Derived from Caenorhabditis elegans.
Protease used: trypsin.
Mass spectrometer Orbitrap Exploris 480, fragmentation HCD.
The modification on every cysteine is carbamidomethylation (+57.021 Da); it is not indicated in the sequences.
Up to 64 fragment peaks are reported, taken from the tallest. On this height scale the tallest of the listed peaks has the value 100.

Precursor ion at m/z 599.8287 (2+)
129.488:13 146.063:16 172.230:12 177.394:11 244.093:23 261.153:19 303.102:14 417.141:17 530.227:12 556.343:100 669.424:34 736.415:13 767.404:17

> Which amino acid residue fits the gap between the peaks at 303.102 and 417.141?
The distance between the peaks is 114.039, which fits the residue mass of asparagine (N), 114.043.

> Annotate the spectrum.
261.153 y2+ | 556.343 y5+ | 669.424 y6+ | 303.102 b2+ | 417.141 b3+ | 530.227 b4+ | 146.063 a1+ | 244.093 int EN

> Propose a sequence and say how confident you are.
(ac)-MENLIPVVNK, 0.99

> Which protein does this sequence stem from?
Dynamin-1-like protein drp-1 (drp-1, Q8WQC9), residues 1 to 10.

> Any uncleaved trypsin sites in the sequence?
Missed cleavages: none.